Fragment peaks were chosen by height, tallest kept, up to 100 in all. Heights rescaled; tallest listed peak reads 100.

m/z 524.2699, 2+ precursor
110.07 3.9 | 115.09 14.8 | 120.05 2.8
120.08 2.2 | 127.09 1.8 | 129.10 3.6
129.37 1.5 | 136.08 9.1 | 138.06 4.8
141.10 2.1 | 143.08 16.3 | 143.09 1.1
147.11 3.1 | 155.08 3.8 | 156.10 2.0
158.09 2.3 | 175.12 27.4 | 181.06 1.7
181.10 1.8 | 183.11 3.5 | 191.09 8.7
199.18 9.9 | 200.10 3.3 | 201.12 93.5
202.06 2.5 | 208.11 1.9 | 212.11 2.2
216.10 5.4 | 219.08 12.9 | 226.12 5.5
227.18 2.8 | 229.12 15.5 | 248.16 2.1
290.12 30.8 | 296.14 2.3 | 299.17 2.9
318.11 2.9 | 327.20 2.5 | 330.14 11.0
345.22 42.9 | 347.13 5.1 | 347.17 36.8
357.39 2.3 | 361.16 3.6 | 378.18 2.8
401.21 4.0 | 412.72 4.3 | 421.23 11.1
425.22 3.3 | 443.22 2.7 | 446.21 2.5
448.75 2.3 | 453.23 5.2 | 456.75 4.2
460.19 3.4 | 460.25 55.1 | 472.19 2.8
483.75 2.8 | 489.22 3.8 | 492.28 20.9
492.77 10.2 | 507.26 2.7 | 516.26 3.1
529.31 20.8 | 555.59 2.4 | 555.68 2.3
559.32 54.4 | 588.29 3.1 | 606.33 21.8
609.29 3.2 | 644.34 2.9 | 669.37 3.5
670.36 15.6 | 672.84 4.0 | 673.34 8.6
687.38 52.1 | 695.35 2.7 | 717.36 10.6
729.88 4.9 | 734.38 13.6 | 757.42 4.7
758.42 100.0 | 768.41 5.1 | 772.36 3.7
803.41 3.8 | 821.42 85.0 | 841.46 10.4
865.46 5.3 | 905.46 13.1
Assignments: [(758.42, "y7"), (460.25, "y4"), (559.32, "y5"), (687.38, "y6"), (347.17, "y3"), (290.12, "b3"), (175.12, "y1"), (143.08, "b2"), (670.36, "y6-NH3"), (115.09, "a2"), (905.46, "y8"), (219.08, "AM(+15.99) internal"), (421.23, "y8-CH4SO^2"), (330.14, "y3-NH3"), (841.46, "y8-CH4SO"), (191.09, "AM(+15.99)-CO internal"), (226.12, "b3-CH4SO"), (453.23, "y8^2"), (489.22, "b5"), (361.16, "b4"), (669.37, "y6-H2O"), (200.10, "AQ internal"), (425.22, "b5-CH4SO"), (299.17, "AQV internal"), (472.19, "b5-NH3"), (443.22, "y4-NH3"), (446.21, "M(+15.99)AQV internal"), (158.09, "y1-NH3")]
Proposed peptide: AAM(+15.99)AQVIGDR (confident, 99%)
Mods: oxidation on M3; Calculated monoisotopic mass: 1046.5179 Da; Precursor mass error: +7.0 ppm; Share of listed intensity explained: 50%; Protein: N-acylethanolamine-hydrolyzing acid amidase (NAAA, Q02083); Species: Homo sapiens; Precursor neutral mass: 1046.525 Da; Residues whose order the peaks leave open: G8-D9

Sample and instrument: Organism(s): Homo sapiens. The proteins underwent trypsin digestion. Precursors were fragmented using HCD.